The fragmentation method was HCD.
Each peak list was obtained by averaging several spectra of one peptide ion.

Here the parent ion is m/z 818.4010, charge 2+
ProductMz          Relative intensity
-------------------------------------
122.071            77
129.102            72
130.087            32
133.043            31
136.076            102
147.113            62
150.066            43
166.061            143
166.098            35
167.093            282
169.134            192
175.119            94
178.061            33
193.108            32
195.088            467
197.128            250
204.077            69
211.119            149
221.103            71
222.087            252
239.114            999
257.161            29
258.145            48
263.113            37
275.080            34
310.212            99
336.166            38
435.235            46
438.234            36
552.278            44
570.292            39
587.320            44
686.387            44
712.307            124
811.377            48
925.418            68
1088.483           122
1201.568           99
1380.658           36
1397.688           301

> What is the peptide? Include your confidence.
THPVIYNVC[+57.0215]NYQK
Match confidence: 0.99

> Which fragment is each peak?
147.113	y1
438.234	y3
552.278	y4
712.307	y5
811.377	y6
925.418	y7
1088.483	y8
1201.568	y9
1397.688	y11
239.114	b2
336.166	b3
435.235	b4
129.102	y1-H2O
130.087	y1-NH3
257.161	y2-H2O
258.145	y2-NH3
1380.658	y11-NH3
221.103	b2-H2O
211.119	a2
169.134	internal-PV-CO
197.128	internal-PV
275.080	internal-C[+57.0215]N
310.212	internal-PVI
587.320	internal-PVIYN
686.387	internal-PVIYNV
133.043	imm. C(cam)
136.076	imm. Y

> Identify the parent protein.
Dipeptidyl carboxypeptidase (dcp, P24171), residues 439 to 451.